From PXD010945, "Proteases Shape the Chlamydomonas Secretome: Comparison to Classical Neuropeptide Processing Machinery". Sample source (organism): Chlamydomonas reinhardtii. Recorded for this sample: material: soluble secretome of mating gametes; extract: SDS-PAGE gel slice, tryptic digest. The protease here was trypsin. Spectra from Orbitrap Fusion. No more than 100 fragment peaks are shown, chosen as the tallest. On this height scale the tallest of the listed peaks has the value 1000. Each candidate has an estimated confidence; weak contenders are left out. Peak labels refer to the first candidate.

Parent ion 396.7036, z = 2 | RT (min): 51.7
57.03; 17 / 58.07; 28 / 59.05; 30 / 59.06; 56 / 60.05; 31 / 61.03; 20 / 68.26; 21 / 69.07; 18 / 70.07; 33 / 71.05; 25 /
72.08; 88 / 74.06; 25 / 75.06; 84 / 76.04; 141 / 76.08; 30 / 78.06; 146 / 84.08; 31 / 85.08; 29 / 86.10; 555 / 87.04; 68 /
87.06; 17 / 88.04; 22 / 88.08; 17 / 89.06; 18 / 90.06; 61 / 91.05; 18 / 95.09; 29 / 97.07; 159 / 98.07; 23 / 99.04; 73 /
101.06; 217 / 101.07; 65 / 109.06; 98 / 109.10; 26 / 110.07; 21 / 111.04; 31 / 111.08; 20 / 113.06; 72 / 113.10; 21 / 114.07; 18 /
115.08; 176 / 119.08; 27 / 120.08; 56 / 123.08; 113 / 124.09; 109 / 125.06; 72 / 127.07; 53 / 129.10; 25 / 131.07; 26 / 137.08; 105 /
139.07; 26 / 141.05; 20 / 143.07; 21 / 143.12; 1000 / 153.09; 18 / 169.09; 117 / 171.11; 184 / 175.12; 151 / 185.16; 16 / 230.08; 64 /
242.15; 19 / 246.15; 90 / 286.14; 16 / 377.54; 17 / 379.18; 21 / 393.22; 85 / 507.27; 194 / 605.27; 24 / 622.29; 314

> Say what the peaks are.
{"y1": 175.12, "y2": 246.15, "y3": 393.22, "y4": 507.27, "y5": 622.29, "b2": 171.11, "b3": 286.14, "y5-17": 605.27, "a2": 143.12, "int DN": 230.08, "imm. L/I": 86.10, "imm. N": 87.06, "imm. D": 88.04, "imm. F": 120.08}

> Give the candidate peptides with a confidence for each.
1. GLDNFAR | high, 98%

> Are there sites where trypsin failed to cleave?
Missed cleavages: none.